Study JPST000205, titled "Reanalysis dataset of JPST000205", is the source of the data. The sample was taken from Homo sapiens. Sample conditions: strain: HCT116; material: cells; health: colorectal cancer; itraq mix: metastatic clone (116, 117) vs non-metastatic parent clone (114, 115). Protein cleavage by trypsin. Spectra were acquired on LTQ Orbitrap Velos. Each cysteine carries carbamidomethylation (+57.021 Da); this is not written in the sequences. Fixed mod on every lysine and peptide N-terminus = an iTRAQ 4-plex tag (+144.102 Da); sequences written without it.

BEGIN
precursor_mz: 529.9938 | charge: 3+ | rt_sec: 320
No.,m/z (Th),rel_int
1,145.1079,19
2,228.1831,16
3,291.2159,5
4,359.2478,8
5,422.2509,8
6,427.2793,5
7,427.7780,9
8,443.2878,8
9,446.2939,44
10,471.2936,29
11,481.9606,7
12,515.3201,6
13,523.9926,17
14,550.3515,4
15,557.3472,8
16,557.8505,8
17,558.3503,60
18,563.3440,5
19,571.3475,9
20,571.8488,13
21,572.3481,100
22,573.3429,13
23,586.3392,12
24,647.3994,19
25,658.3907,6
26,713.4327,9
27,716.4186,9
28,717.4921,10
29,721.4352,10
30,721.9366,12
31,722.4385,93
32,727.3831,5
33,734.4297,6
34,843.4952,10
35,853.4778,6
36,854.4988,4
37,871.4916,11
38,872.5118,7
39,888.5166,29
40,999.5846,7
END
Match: KTESHKPGK
Conf.: 0.99
Calculated monoisotopic mass: 1586.9591 Da
Mass error: +0.3 ppm
Explained intensity: 42%
Bonds covered: 6 of 8
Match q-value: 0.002
Protein: Histone H2A type 2-B (H2AC21, Q8IUE6)
Stretches of unproven order: T2-E3, P7-G8
Peak identities: y1 +K 291.2159, y4 +KPG 717.4921, y4 2+ 359.2478, y5 2+ +H 427.7780, y6 2+ +S 471.2936, y8 2+ +TE 586.3392, b3 +KTE 647.3994, b4 +S 734.4297, b5 +H 871.4916, b6 2+ +K 572.3481, y3-H2O 427.2793, b4-H2O 716.4186, b5-H2O 853.4778, b6-H2O 2+ 563.3440, a5 843.4952, precursor-H2O 3+ 523.9926, tag ion 145.1079